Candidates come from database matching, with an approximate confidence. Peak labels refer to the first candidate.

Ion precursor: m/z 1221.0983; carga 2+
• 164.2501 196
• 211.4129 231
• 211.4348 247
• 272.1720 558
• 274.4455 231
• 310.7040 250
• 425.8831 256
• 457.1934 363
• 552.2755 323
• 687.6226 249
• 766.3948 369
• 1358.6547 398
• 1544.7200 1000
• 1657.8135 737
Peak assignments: 272.1720 [y2 +PR], 1358.6547 [y11], 1544.7200 [y13 +GE], 1657.8135 [y14 +L], 457.1934 [b4], 552.2755 [b5-H2O], 766.3948 [b7-H2O]
Sequences that fit:
* TPEELTILGETQEEEDEILPR - fairly high, 90%
Mass error: -1.5 ppm
Matched intensity: 69%
Bonds covered: 5 of 20
Residues whose order the peaks leave open: T1-E4, L5-I7, G9-E10, T11-L19, P20-R21

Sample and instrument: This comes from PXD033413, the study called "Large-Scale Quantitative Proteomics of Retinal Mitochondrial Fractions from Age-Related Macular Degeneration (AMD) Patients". This one is from Homo sapiens. RPE pellets freeze/thawed, differential centrifugation to organelle-enriched fraction; surfactant cocktail extraction, precipitation, on-pellet tryptic digestion; nano-LC (65 cm C18, 180 min) Orbitrap Fusion Lumos DDA, HCD, 240k MS1 (IonStar label-free). The sample: material: retinal pigment epithelium, organelle-enriched fraction; clinical group: early AMD (Minnesota Grading System stage 2). enzyme=trypsin. Analysis was carried out on Orbitrap Fusion Lumos.